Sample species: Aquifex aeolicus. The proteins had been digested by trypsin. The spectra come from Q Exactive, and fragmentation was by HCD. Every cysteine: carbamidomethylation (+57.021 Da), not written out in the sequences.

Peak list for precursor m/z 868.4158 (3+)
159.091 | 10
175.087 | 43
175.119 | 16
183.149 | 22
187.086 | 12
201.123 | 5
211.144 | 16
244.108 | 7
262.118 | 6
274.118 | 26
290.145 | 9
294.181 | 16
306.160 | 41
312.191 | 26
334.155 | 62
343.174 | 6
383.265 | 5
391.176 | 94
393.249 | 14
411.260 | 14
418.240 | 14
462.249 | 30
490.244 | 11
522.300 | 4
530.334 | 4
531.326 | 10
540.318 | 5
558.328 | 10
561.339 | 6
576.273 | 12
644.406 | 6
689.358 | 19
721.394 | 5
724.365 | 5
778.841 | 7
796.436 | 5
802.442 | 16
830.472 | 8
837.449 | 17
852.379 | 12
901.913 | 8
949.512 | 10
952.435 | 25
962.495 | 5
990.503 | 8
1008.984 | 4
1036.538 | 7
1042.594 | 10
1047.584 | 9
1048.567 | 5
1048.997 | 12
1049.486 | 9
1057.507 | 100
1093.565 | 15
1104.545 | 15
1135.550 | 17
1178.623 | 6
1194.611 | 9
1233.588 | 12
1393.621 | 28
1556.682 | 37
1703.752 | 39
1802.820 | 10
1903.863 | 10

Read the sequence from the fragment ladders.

A precursor at m/z 868.4158 with charge 3+ means a neutral mass of 2602.226 Da.

From a start of water plus a proton (19.018), the y ions read from the C-terminal end:
y1 175.119: +156.101 = R
y2 290.145: +115.026 = D
y3 418.240: +128.095 = K
y4 531.326: +113.086 = L/I
y5 644.406: +113.080 = L/I
y(n) 830.472: +186.066 = possibly W, or A + D, or E + G (order not shown)
y(n) 990.503: +160.031 = C(+57.02)
y(n) 1104.545: +114.042 = N
y(n) 1233.588: +129.043 = E
y(n) 1393.621: +160.033 = C(+57.02)
y(n) 1556.682: +163.061 = Y
y(n) 1703.752: +147.070 = F
y(n) 1802.820: +99.068 = V
y(n) 1903.863: +101.043 = T
From the final y ion to the whole peptide (MH+): 699.37 = an unread stretch

b ladder from the N-terminus, baseline proton = 1.007:
b2 334.155: +333.148 = possibly F + W (order not shown)
b3 391.176: +57.021 = G
b4 490.244: +99.068 = V

Joining the ladders at b 490.244 and y 1903.863: 210.13 = possibly L/I + P (order not shown)

Sequence with mass gaps: <gap 333.148>GV<gap 210.13>TVFYCENC<gap 186.066>LLKDR. Mass does not tell L from I, so L stands for either.

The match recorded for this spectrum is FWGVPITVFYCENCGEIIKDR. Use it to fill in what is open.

FW accounts for the 333.148 gap (calc. 333.148).
PI accounts for the 210.13 gap (calc. 210.137).
GE accounts for the 186.066 gap (calc. 186.064).
The whole peptide comes to 2602.235 Da, against 2602.226 measured.

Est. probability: 99%
What each peak is: 175.119 y1, 290.145 y2, 418.240 y3, 531.326 y4, 644.406 y5, 830.472 y7, 990.503 y8, 1104.545 y9, 1233.588 y10, 1393.621 y11, 1556.682 y12, 778.841 y12++, 1703.752 y13, 852.379 y13++, 1802.820 y14, 901.913 y14++, 1903.863 y15, 952.435 y15++, 1008.984 y16++, 1057.507 y17++, 1135.550 y19++, 334.155 b2, 391.176 b3, 490.244 b4, 1048.997 y17-NH3++, 306.160 a2, 462.249 a4, 183.149 internal PI-CO, 201.123 internal TV, 211.144 internal PI, 244.108 internal WG, 294.181 internal PIT-H2O, 312.191 internal PIT, 343.174 internal WGV, 411.260 internal VPIT, 558.328 internal PITVF, 721.394 internal PITVFY, 159.091 imm(W)